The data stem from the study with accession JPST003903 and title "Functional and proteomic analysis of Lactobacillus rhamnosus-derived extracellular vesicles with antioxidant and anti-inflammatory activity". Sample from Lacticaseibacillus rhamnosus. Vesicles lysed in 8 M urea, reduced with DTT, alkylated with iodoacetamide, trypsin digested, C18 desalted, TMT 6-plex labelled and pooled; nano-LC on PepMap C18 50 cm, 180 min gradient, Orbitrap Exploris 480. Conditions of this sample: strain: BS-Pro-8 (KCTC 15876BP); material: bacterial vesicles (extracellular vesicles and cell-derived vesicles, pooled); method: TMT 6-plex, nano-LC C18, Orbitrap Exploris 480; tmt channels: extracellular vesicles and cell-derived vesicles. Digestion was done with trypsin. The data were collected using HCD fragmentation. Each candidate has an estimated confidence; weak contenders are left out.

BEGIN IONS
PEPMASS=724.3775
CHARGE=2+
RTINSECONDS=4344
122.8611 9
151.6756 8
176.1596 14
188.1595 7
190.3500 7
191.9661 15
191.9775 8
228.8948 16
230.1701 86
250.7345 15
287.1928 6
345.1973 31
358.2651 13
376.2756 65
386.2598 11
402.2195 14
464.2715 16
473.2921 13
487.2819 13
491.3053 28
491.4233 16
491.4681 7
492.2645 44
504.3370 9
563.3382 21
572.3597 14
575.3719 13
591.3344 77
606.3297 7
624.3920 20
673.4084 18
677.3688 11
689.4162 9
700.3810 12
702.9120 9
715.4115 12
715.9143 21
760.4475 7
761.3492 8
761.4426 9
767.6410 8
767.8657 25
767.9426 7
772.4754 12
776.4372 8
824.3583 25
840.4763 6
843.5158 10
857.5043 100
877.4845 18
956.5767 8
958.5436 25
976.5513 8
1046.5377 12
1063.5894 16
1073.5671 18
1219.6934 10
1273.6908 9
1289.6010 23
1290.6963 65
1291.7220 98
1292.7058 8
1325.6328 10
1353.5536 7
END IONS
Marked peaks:
y1 376.2756
y3 624.3920
y7 1046.5377
b1 287.1928
b2 402.2195
b6 824.3583
y1-H2O 358.2651
cleaved tag 230.1701
Putative IDs: {"[TMT6plex]-GDGYSDFTK[TMT6plex]": "very likely, 90%"}
Molecular formula: C59[13C]8H100N12[15N]2O21; Calculated monoisotopic mass: 1446.7397 Da; Mass error: +0.5 ppm; Intensity explained: 19%; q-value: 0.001; Neutral mass: 1446.740 Da; Order not shown by the fragments: G3-D6, F7-T8